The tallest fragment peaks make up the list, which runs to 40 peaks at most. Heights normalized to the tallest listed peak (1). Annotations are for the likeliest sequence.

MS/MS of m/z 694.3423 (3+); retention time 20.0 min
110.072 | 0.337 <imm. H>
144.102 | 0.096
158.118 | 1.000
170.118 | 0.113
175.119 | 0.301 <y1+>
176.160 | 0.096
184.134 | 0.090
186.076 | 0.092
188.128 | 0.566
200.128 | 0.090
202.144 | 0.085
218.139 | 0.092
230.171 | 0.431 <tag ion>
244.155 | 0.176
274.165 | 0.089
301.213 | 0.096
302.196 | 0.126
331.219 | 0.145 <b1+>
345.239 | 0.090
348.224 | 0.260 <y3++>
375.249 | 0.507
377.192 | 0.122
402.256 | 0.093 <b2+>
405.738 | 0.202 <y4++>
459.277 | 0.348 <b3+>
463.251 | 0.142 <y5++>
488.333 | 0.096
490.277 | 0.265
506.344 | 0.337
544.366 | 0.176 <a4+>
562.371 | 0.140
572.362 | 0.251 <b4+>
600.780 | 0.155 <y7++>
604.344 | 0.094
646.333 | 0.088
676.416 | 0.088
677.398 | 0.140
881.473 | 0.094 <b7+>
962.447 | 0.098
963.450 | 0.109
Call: [TMT6plex]-TAGIHGDC[Carbamidomethyl]DDDK[TMT6plex]YR
Probability: 0.99
PTMs: a TMT 6/10/11-plex tag on the N-terminus, carbamidomethylation on C8 and a TMT 6/10/11-plex tag on K12
Molecular formula: C81[13C]8H139N23[15N]2O30S
Calculated mass: 2080.0049 Da
Intensity explained: 37%
Neutral mass: 2080.005 Da
Residues whose order the peaks leave open: H5-D7, C8-D9, K12-Y13

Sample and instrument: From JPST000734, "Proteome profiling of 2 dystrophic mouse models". The origin of the sample is Mus musculus. Recorded for this sample: strain: C57BL/6 background; material: tibialis anterior muscle; health: mixed: healthy and Duchenne muscular dystrophy models; time: 16 weeks of age; multiplexed genotypes: wild type, mdx, mdx52 (3 mice each); fraction: IEF fraction 57. The sample was digested using trypsin. MS/MS on Q Exactive, fragmentation by HCD.